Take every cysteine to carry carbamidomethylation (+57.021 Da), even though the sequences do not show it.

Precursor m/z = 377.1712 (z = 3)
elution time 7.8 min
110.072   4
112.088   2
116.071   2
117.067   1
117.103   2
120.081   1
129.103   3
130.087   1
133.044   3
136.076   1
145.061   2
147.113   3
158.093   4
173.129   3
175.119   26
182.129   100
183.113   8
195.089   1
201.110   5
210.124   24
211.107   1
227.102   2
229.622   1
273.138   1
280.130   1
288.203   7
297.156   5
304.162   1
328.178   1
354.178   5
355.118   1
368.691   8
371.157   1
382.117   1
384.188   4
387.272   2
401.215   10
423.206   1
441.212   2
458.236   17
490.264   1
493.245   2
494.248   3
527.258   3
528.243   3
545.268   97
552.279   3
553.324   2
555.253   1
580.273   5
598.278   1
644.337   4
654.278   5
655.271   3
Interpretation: CGHCNNVIR (50%)
Measured neutral mass: 1128.492 Da
Labelled peaks: y1 +R (175.12), y2 +I (288.20), y3 +V (387.27), b3 +CGH (355.12), y1-17 (158.09), a1 (133.04), imm. H (110.07), imm. R-17 (112.09)

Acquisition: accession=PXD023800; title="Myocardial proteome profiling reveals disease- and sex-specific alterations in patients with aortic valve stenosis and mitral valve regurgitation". The sample comes from Homo sapiens. Experimental condition: run type: pooled QC; method: Q Exactive HF-X, label-free data-dependent acquisition, unfractionated. Proteins were proteolysed with trypsin. Dissociation method: HCD.